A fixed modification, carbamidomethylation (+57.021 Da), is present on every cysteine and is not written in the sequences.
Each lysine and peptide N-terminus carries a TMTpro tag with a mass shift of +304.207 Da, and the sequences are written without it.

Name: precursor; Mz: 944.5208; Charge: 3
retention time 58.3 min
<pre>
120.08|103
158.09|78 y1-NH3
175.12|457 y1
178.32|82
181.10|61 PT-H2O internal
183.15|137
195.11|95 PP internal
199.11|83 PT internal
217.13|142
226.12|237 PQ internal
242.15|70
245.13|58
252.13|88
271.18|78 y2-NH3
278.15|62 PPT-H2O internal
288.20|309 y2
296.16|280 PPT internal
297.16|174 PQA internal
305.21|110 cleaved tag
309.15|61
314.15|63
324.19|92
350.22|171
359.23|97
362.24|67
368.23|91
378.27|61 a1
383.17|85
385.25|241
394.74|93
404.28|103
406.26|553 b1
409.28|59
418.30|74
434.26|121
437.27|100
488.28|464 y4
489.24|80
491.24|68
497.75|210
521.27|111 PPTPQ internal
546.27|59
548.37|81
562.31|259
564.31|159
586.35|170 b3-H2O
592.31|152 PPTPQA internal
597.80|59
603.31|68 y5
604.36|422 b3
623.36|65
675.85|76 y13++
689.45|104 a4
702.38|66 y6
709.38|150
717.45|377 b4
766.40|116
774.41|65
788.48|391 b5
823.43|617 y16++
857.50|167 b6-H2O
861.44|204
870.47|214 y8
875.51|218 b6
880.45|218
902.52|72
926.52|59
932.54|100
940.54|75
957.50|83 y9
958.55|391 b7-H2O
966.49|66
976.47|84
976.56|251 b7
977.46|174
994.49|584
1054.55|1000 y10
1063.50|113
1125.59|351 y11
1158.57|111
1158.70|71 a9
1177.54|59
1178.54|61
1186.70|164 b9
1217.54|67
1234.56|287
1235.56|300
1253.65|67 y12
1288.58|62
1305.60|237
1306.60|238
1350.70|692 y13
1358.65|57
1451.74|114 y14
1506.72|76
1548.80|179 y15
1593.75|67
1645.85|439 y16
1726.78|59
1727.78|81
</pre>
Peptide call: TPTLASTPIPPTPQAPSPAVDAEIR [0.99]
Elemental formula: C120[13C]7H208N30[15N]2O40; Theoretical neutral mass: 2830.5401 Da; Error: +0.2 ppm; Share of listed intensity explained: 59%; Backbone bonds with an ion: 20 of 24; Protein: Nestin (NES, P48681); Location: 382-406; Species: Homo sapiens; Measured neutral mass: 2830.541 Da; Order not shown by the fragments: P2-T3, P8-I9, P18-A19, A22-E23
Probable second peptide in the scan: EQFGNNPFSSLAGNSDSSSSQPLR (3+), giving y3 (385.25), b2 (562.31), b3 (709.38), b4 (766.40), y7 (774.41), y8 (861.44), b5 (880.45), y9 (976.47), b6 (994.49), y10 (1063.50), y11 (1177.54), y12 (1234.56), y13 (1305.60)

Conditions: The sample originates from Homo sapiens. The study tests whether the multi-kinase inhibitor Regorafenib acts through DHODH inhibition in neuroblastoma. Proteomes of SK-N-BE(2)C cells treated with Regorafenib or DMSO were compared with DHODH shRNA knockdown and LacZ control cells, three biological replicates each. All samples were multiplexed in one TMTpro 18-plex set and fractionated. Sample conditions: strain: SK-N-BE(2)C; material: cells; medium: DMEM with 10% fetal bovine serum; mixed conditions: Regorafenib vs DMSO vehicle, DHODH shRNA knockdown vs LacZ control; fraction: fraction 7. Enzyme: trypsin. Mass spectrometer: Orbitrap Fusion Lumos. Fragmentation method: HCD.